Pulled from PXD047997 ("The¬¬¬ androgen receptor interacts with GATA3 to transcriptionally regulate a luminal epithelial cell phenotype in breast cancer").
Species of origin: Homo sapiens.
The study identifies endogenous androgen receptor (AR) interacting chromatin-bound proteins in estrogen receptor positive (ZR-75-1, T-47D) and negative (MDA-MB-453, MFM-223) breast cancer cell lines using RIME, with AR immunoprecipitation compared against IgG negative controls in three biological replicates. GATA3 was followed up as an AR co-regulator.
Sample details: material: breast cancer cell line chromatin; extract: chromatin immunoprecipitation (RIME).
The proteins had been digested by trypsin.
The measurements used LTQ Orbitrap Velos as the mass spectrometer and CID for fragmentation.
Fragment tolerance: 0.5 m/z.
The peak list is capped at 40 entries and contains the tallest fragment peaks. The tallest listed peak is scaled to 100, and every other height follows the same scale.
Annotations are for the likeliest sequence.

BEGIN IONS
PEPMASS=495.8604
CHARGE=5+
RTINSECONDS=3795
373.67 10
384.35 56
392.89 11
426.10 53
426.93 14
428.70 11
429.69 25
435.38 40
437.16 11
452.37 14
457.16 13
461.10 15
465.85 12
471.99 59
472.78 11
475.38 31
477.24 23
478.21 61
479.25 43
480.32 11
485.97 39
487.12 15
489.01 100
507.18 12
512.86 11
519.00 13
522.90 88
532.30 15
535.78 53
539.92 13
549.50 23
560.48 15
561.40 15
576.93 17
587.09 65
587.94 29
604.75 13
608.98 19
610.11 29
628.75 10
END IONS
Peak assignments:
475.38 y4
587.09 y11++
608.98 b11++
Proposed peptide: N[Deamidated]GFIQSLKDDPSQSANLLAEAKK
Confidence in the match: weak, 55%
Measured neutral mass: 2474.266 Da